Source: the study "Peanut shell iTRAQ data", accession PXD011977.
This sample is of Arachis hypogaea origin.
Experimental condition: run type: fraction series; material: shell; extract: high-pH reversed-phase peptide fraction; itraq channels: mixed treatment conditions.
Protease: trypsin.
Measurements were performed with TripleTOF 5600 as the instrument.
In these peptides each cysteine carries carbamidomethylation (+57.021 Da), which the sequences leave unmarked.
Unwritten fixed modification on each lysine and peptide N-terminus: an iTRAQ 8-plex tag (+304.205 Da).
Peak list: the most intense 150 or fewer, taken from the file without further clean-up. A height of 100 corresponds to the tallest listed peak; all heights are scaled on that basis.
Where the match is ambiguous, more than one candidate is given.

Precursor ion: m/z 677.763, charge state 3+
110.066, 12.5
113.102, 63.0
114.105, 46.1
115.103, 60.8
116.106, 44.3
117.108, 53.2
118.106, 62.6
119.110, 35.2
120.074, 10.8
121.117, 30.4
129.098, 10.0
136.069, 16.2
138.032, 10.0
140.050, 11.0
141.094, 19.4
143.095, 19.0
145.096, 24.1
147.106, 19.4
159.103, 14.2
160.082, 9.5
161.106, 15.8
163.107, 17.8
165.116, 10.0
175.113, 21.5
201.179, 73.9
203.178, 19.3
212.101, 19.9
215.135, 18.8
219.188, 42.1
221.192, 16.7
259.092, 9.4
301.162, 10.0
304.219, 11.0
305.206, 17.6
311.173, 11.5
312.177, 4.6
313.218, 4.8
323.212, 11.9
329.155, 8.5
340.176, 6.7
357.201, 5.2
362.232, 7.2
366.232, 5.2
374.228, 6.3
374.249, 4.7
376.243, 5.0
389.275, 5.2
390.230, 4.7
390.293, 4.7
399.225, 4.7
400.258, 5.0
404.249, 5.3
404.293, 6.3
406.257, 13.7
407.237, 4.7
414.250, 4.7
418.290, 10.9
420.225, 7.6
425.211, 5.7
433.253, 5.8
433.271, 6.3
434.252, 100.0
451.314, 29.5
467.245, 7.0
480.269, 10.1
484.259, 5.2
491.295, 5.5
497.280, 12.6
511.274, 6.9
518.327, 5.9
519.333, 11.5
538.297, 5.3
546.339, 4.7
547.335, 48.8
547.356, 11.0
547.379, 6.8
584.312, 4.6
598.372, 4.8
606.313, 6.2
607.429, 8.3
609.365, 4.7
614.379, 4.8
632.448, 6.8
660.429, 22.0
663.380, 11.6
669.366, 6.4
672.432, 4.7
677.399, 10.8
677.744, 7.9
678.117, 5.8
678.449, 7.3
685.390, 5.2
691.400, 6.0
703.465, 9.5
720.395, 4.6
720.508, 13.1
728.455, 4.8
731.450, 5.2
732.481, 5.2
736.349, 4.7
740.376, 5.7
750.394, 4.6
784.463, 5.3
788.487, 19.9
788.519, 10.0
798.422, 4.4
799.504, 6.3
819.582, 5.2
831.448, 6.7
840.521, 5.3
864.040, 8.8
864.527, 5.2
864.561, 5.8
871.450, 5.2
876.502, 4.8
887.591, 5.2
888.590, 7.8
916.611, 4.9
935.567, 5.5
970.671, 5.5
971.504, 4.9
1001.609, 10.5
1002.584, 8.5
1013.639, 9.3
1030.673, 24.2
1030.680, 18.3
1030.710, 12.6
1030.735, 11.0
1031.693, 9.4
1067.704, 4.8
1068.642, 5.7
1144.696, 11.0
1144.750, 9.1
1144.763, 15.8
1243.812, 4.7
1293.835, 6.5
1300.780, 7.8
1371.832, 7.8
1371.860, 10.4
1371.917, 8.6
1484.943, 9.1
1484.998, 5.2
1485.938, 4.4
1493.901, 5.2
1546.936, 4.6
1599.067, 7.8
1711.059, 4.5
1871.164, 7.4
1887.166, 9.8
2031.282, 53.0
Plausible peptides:
1. EIIAGVNPNVIKR (prob. 0.99)
Modified residues: only the fixed ones | Share of listed intensity explained: 39% | Bonds covered: 10 of 12 | Protein's organism: Arachis hypogaea | Precursor neutral mass: 2030.267 Da
Ion assignments:
607.429	y2+ +KR
304.219	y2++
720.508	y3+ +I
819.582	y4+ +V
1030.673	y6+ +PN
1144.696	y7+ +N
1300.780	y9+ +GV
1371.832	y10+ +A
1484.943	y11+ +I
799.504	y12++ +I
434.252	b1+ +E
547.335	b2+ +I
660.429	b3+ +I
731.450	b4+ +A
788.487	b5+ +G
1001.609	b7+ +VN
703.465	y3-NH3+
916.611	y5-NH3+
1013.639	y6-NH3+
406.257	a1+
311.173	int(VNP)
113.102	tag reporter
114.105	tag reporter
115.103	tag reporter
116.106	tag reporter
117.108	tag reporter
118.106	tag reporter
119.110	tag reporter
121.117	tag reporter
312.177	int(VNP) M+1
1485.938	y11+ M+1